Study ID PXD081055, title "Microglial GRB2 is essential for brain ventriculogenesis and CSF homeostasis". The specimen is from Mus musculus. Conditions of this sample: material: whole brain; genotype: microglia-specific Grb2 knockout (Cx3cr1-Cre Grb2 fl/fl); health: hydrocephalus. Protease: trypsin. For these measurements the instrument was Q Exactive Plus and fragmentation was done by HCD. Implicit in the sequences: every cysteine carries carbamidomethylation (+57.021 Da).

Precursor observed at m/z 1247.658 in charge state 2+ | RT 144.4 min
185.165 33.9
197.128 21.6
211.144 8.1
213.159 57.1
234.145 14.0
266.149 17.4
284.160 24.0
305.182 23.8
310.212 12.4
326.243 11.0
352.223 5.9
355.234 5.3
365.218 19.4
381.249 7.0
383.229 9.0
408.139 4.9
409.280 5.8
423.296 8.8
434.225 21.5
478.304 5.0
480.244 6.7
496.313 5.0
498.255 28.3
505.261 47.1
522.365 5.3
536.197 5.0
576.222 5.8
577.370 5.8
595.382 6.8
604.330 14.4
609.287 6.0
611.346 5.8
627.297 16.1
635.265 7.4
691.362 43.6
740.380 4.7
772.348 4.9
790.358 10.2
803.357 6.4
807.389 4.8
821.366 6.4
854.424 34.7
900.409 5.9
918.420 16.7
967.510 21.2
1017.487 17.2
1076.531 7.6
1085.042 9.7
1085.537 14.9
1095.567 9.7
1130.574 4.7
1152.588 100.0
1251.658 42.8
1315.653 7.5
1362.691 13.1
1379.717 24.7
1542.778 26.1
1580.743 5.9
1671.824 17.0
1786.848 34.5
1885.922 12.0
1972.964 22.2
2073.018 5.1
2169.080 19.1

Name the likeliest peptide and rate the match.
1. VILPVSVDEYQVGQLYSVAEASK	0.99

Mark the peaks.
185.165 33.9 a2
197.128 21.6 internal-PV
211.144 8.1 internal-LP
213.159 57.1 b2
234.145 14.0 y2
266.149 17.4 internal-PVS-H2O
284.160 24.0 internal-PVS
305.182 23.8 y3
310.212 12.4 internal-LPV
326.243 11.0 b3
352.223 5.9 ?
355.234 5.3 ?
365.218 19.4 ?
381.249 7.0 ?
383.229 9.0 internal-PVSV
408.139 4.9 internal-DEY
409.280 5.8 ?
423.296 8.8 b4
434.225 21.5 y4
478.304 5.0 ?
480.244 6.7 ?
496.313 5.0 ?
498.255 28.3 internal-PVSVD
505.261 47.1 y5
522.365 5.3 b5
536.197 5.0 internal-DEYQ
576.222 5.8 ?
577.370 5.8 ?
595.382 6.8 ?
604.330 14.4 y6
609.287 6.0 ?
611.346 5.8 ?
627.297 16.1 internal-PVSVDE
635.265 7.4 ?
691.362 43.6 y7
740.380 4.7 ?
772.348 4.9 ?
790.358 10.2 ?
803.357 6.4 ?
807.389 4.8 ?
821.366 6.4 ?
854.424 34.7 y8
900.409 5.9 ?
918.420 16.7 ?
967.510 21.2 y9
1017.487 17.2 ?
1076.531 7.6 y20-NH3^2
1085.042 9.7 y20^2
1085.537 14.9 y20^2+i
1095.567 9.7 y10
1130.574 4.7 ?
1152.588 100.0 y11
1251.658 42.8 y12
1315.653 7.5 ?
1362.691 13.1 y13-NH3
1379.717 24.7 y13
1542.778 26.1 y14
1580.743 5.9 ?
1671.824 17.0 y15
1786.848 34.5 y16
1885.922 12.0 y17
1972.964 22.2 y18
2073.018 5.1 ?
2169.080 19.1 y20